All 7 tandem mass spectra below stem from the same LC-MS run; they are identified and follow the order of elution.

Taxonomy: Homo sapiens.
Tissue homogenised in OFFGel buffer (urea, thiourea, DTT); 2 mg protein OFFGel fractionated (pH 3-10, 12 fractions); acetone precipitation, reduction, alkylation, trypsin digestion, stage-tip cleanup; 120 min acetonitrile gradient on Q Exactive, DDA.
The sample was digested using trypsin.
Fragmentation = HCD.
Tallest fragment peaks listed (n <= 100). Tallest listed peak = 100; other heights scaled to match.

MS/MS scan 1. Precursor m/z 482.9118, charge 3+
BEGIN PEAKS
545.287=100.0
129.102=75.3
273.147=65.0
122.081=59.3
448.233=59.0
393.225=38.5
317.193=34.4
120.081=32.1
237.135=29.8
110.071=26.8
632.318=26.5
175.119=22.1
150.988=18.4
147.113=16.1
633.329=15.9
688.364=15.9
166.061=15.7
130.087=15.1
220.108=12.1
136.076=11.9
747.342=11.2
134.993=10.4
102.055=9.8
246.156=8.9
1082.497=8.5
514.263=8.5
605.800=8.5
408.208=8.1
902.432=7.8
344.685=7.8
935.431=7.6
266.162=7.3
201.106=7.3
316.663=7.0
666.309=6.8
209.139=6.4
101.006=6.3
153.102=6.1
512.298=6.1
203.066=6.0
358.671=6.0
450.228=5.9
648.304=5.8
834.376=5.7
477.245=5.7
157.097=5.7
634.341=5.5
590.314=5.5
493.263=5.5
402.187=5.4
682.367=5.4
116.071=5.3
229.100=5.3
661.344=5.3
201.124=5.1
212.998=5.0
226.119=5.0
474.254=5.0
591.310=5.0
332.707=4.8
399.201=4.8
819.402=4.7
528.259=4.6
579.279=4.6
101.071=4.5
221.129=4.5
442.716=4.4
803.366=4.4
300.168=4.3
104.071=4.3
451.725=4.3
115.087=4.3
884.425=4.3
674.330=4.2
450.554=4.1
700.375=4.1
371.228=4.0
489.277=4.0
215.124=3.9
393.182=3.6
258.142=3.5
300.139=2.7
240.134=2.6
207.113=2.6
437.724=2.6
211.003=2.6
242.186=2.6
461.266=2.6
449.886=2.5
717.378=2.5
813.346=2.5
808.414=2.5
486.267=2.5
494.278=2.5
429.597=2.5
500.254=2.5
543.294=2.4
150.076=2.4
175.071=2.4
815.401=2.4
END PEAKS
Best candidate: VHKFTSDSPMAAR [0.99]
Intensity explained: 51% | Measured neutral mass: 1445.714 Da
Marked peaks:
- 175.119: y1
- 246.156: y2
- 317.193: y3
- 448.233: y4
- 545.287: y5
- 273.147: y5++
- 632.318: y6
- 316.663: y6++
- 747.342: y7
- 834.376: y8
- 935.431: y9
- 1082.497: y10
- 605.800: y11++
- 674.330: y12++
- 449.886: y12+++
- 237.135: b2
- 512.298: b4
- 700.375: b6
- 815.401: b7
- 408.208: b7++
- 902.432: b8
- 451.725: b8++
- 500.254: b9++
- 300.168: y3-NH3
- 528.259: y5-NH3
- 682.367: b6-H2O
- 399.201: b7-H2O++
- 884.425: b8-H2O
- 442.716: b8-H2O++
- 209.139: a2
- 175.071: int SD-CO
- 201.106: int PM-CO
- 203.066: int SD
- 229.100: int PM
- 266.162: int HK
- 300.139: int PMA
- 110.071: imm H
- 120.081: imm F

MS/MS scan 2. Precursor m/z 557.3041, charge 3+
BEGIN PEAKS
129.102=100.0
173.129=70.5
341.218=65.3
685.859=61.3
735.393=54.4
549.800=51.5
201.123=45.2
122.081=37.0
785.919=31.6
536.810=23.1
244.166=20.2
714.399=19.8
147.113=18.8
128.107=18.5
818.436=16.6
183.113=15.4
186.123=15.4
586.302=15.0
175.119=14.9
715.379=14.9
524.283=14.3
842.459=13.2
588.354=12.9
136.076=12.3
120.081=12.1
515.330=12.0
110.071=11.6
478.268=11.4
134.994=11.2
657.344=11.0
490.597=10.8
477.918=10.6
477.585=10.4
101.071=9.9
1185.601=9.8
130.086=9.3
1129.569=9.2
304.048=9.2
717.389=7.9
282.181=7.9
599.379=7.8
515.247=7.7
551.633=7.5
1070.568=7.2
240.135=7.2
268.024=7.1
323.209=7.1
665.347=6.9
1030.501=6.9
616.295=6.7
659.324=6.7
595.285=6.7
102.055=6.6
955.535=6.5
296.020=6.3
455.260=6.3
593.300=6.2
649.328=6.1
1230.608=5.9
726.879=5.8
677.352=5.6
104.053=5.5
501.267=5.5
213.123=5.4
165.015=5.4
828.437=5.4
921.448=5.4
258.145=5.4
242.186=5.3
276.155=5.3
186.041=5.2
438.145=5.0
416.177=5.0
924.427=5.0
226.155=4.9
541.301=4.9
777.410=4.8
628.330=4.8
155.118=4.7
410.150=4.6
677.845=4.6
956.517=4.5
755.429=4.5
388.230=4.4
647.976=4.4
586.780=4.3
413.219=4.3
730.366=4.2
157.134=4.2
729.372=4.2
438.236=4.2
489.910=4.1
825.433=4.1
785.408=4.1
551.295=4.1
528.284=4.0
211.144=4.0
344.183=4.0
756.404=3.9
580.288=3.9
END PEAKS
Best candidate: VTVGKDDIQKMNPPK [0.99]
Intensity explained: 60% | Measured neutral mass: 1668.890 Da
Marked peaks:
- 147.113: y1
- 244.166: y2
- 341.218: y3
- 455.260: y4
- 586.302: y5
- 714.399: y6
- 842.459: y7
- 955.535: y8
- 478.268: y8++
- 1070.568: y9
- 1185.601: y10
- 593.300: y10++
- 657.344: y11++
- 685.859: y12++
- 735.393: y13++
- 490.597: y13+++
- 785.919: y14++
- 524.283: y14+++
- 201.123: b2
- 828.437: b8
- 956.517: b9
- 665.347: b12++
- 129.102: y1-H2O
- 130.086: y1-NH3
- 226.155: y2-H2O
- 323.209: y3-H2O
- 438.236: y4-NH3
- 825.433: y7-NH3
- 413.219: y7-NH3++
- 677.352: y12-NH3++
- 726.879: y13-NH3++
- 777.410: y14-NH3++
- 183.113: b2-H2O
- 282.181: b3-H2O
- 173.129: a2
- 551.295: prec-H2O+++
- 551.633: prec-NH3+++
- 186.123: int GK
- 240.135: int TVG-H2O
- 258.145: int TVG
- 416.177: int GKDD
- 101.071: imm Q
- 104.053: imm M

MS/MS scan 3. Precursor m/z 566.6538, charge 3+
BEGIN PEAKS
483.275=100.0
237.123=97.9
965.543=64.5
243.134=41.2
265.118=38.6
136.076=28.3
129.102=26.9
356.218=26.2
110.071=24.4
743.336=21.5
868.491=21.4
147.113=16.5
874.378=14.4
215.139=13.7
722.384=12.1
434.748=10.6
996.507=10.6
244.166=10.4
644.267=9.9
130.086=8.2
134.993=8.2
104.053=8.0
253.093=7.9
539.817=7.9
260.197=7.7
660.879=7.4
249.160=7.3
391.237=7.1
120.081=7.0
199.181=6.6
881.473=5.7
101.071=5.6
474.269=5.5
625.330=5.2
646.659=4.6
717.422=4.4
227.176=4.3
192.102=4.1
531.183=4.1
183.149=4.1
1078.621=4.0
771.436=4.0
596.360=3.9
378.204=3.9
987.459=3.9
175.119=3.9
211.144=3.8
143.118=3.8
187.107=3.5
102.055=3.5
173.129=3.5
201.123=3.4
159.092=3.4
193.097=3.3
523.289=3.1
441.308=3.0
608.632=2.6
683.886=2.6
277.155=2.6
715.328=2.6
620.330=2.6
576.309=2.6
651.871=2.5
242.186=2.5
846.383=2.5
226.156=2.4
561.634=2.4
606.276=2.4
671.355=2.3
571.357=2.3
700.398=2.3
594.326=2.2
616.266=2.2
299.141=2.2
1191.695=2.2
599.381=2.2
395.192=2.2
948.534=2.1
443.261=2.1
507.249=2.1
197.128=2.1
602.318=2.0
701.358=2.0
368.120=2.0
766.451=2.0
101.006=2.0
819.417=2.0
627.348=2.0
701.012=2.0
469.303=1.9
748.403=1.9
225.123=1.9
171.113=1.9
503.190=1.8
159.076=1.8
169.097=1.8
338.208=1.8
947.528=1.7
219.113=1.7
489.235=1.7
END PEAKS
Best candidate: TYIELLPPAEKAQPK [0.99]
Intensity explained: 72% | Measured neutral mass: 1696.940 Da
Marked peaks:
- 147.113: y1
- 244.166: y2
- 443.261: y4
- 571.357: y5
- 700.398: y6
- 771.436: y7
- 868.491: y8
- 434.748: y8++
- 965.543: y9
- 483.275: y9++
- 1078.621: y10
- 539.817: y10++
- 596.360: y11++
- 660.879: y12++
- 717.422: y13++
- 265.118: b2
- 378.204: b3
- 507.249: b4
- 620.330: b5
- 129.102: y1-H2O
- 130.086: y1-NH3
- 226.156: y2-H2O
- 947.528: y9-H2O
- 474.269: y9-H2O++
- 651.871: y12-H2O++
- 489.235: b4-H2O
- 602.318: b5-H2O
- 237.123: a2
- 169.097: int PA
- 183.149: int LP-CO
- 199.181: int LL-CO
- 211.144: int LP
- 215.139: int IE-CO
- 225.123: int IE-H2O
- 227.176: int LL
- 243.134: int IE
- 249.160: int YI-CO
- 277.155: int YI
- 338.208: int IEL-H2O
- 356.218: int IEL
- 395.192: int PPAE
- 469.303: int IELL
- 523.289: int PPAEK
- 594.326: int PPAEKA
- 625.330: int PAEKAQ
- 101.071: imm Q
- 102.055: imm E
- 136.076: imm Y

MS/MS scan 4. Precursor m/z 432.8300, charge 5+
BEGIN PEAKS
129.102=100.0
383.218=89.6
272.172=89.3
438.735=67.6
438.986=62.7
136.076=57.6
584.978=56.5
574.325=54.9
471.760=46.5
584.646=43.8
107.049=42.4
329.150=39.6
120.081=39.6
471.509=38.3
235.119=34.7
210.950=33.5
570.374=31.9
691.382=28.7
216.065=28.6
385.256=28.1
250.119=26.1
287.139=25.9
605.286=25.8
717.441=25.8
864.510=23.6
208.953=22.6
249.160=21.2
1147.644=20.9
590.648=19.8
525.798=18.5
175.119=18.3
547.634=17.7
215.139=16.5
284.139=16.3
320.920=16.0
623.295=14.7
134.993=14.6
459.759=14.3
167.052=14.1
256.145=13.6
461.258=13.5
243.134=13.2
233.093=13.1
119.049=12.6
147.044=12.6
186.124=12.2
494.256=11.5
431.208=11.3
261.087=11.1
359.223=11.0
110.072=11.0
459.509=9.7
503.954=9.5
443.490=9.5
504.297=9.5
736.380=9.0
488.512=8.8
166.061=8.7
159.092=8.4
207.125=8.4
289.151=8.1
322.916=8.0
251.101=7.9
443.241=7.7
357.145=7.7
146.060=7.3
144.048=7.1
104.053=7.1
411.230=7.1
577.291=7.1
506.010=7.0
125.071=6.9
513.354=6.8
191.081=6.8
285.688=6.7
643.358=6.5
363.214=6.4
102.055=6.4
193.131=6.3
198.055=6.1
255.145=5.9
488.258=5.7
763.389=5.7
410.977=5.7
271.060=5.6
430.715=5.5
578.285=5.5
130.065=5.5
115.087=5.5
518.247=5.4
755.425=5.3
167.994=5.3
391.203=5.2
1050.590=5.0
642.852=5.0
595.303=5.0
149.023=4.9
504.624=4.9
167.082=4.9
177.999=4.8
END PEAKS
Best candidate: NYIEMKPHPWFFGKIPR [0.99]
Intensity explained: 41% | Measured neutral mass: 2159.114 Da
Marked peaks:
- 175.119: y1
- 272.172: y2
- 385.256: y3
- 193.131: y3++
- 513.354: y4
- 570.374: y5
- 285.688: y5++
- 717.441: y6
- 359.223: y6++
- 864.510: y7
- 1050.590: y8
- 525.798: y8++
- 1147.644: y9
- 574.325: y9++
- 383.218: y9+++
- 642.852: y10++
- 691.382: y11++
- 461.258: y11+++
- 755.425: y12++
- 503.954: y12+++
- 547.634: y13+++
- 590.648: y14+++
- 255.145: y2-NH3
- 261.087: b2-NH3
- 250.119: a2
- 363.214: int KPH
- 431.208: int PWF
- 494.256: int MKPH
- 518.247: int PHPW
- 763.389: int PWFFGK
- 102.055: imm E
- 104.053: imm M
- 110.072: imm H
- 120.081: imm F
- 136.076: imm Y
- 159.092: imm W
- 643.358: y10++ isotope

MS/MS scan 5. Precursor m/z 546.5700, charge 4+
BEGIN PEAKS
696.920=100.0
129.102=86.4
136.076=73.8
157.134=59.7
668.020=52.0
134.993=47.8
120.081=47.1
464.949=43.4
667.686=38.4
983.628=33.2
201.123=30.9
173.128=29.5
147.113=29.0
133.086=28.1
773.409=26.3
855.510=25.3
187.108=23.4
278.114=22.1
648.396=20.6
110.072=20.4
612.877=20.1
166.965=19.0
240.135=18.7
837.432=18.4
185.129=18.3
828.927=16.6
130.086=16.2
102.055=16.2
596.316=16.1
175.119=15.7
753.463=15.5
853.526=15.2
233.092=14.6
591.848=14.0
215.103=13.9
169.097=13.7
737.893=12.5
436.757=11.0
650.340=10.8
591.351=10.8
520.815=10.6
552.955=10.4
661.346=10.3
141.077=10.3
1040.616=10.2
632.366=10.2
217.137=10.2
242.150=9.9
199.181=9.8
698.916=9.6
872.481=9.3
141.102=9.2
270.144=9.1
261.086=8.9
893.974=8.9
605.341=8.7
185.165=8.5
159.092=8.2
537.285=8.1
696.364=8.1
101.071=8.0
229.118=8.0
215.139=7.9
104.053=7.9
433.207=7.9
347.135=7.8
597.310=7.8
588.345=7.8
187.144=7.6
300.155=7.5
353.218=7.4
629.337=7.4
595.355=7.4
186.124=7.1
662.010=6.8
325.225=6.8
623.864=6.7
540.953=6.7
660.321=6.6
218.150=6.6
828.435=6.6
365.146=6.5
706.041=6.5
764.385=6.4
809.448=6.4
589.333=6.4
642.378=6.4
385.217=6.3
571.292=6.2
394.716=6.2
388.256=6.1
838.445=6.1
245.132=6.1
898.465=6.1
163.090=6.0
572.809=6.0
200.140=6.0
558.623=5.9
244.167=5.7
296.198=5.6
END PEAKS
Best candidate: YNSLSILPAALGKPVRDVAAK [0.99]
Intensity explained: 38% | Measured neutral mass: 2182.251 Da
Marked peaks:
- 147.113: y1
- 218.150: y2
- 388.256: y4
- 855.510: y8
- 1040.616: y10
- 520.815: y10++
- 612.877: y12++
- 648.396: y13++
- 696.920: y14++
- 464.949: y14+++
- 753.463: y15++
- 853.526: y17++
- 278.114: b2
- 365.146: b3
- 632.366: b18+++
- 129.102: y1-H2O
- 130.086: y1-NH3
- 200.140: y2-H2O
- 201.123: y2-NH3
- 261.086: b2-NH3
- 347.135: b3-H2O
- 240.135: int PAA
- 242.150: int ALG
- 325.225: int KPV
- 353.218: int LPAA
- 136.076: imm Y

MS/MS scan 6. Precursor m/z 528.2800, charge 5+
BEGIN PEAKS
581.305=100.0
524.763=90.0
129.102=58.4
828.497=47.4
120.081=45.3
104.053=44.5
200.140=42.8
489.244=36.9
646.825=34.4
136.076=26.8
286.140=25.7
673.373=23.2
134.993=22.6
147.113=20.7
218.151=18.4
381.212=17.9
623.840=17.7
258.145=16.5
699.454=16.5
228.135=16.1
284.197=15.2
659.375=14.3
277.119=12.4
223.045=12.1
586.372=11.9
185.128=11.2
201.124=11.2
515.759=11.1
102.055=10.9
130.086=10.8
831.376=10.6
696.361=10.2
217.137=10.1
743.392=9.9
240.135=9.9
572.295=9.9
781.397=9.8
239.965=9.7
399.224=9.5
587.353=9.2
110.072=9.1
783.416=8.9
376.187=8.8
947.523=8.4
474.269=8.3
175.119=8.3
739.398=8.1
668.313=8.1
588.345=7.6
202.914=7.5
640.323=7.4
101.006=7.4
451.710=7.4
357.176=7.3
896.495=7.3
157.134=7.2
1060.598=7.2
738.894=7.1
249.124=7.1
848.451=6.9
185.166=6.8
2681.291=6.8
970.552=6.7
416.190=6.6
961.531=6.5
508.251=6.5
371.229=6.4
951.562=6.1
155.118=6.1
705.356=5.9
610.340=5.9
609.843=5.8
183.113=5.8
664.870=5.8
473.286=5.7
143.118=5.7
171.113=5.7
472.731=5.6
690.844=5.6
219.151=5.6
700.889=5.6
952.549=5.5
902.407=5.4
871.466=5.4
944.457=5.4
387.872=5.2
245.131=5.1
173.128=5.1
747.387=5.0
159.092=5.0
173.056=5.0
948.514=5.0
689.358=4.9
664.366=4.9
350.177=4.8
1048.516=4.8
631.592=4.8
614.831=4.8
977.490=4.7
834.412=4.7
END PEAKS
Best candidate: N[+0.9840]GIIKTDKVFEVMLATDRSHYAK [0.99]
Intensity explained: 67% | Measured neutral mass: 2636.364 Da
Marked peaks:
- 147.113: y1
- 218.151: y2
- 381.212: y3
- 977.490: y8
- 489.244: y8++
- 1048.516: y9
- 524.763: y9++
- 350.177: y9+++
- 581.305: y10++
- 387.872: y10+++
- 646.825: y11++
- 696.361: y12++
- 834.412: y14++
- 173.056: b2
- 286.140: b3
- 399.224: b4
- 743.392: b7
- 970.552: b9
- 623.840: b11++
- 673.373: b12++
- 738.894: b13++
- 129.102: y1-H2O
- 130.086: y1-NH3
- 200.140: y2-H2O
- 201.124: y2-NH3
- 515.759: y9-H2O++
- 572.295: y10-H2O++
- 952.549: b9-H2O
- 614.831: b11-H2O++
- 664.366: b12-H2O++
- 258.145: a3
- 371.229: a4
- 143.118: int GI-CO
- 157.134: int LA-CO
- 171.113: int GI
- 185.128: int LA
- 217.137: int ML-CO
- 245.131: int ML
- 249.124: int FE-CO
- 277.119: int FE
- 284.197: int GII
- 376.187: int VFE
- 102.055: imm E
- 104.053: imm M
- 110.072: imm H
- 120.081: imm F
- 136.076: imm Y
- 664.870: b12-H2O++ isotope
- 739.398: b13++ isotope

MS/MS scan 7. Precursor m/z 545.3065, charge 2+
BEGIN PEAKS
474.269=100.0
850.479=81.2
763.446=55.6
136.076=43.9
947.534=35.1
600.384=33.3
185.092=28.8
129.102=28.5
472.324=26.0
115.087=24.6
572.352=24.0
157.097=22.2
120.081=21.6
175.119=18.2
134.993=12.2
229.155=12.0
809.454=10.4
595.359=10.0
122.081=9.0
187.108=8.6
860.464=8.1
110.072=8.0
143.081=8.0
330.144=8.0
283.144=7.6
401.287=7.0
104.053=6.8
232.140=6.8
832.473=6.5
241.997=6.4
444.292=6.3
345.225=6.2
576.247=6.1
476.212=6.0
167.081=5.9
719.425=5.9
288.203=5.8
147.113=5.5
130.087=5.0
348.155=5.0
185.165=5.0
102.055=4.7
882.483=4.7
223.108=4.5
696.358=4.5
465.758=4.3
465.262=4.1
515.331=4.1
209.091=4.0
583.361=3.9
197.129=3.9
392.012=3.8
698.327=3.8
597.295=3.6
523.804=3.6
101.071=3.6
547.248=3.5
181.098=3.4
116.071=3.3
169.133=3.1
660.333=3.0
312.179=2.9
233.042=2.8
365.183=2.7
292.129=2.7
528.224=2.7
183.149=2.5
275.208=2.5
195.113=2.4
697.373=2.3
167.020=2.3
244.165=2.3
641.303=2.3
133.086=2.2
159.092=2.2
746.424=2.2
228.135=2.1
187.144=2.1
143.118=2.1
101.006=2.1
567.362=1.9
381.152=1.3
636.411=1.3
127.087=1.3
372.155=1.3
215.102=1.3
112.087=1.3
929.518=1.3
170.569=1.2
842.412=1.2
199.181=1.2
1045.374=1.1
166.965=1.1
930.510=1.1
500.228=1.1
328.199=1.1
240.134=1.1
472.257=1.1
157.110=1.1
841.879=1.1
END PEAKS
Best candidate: [+43.0058]-VPSYQALLR [0.99]
Intensity explained: 62% | Measured neutral mass: 1088.598 Da
Marked peaks:
- 175.119: y1
- 288.203: y2
- 401.287: y3
- 472.324: y4
- 600.384: y5
- 763.446: y6
- 850.479: y7
- 947.534: y8
- 474.269: y8++
- 143.081: b1
- 240.134: b2
- 157.110: y1-H2O
- 583.361: y5-NH3
- 746.424: y6-NH3
- 832.473: y7-H2O
- 929.518: y8-H2O
- 930.510: y8-NH3
- 465.262: y8-H2O++
- 465.758: y8-NH3++
- 115.087: a1
- 157.097: int PS-CO
- 167.081: int PS-H2O
- 185.092: int PS
- 292.129: int YQ
- 330.144: int PSY-H2O
- 348.155: int PSY
- 476.212: int PSYQ
- 547.248: int PSYQA
- 660.333: int PSYQAL
- 101.071: imm Q
- 112.087: imm R-NH3
- 136.076: imm Y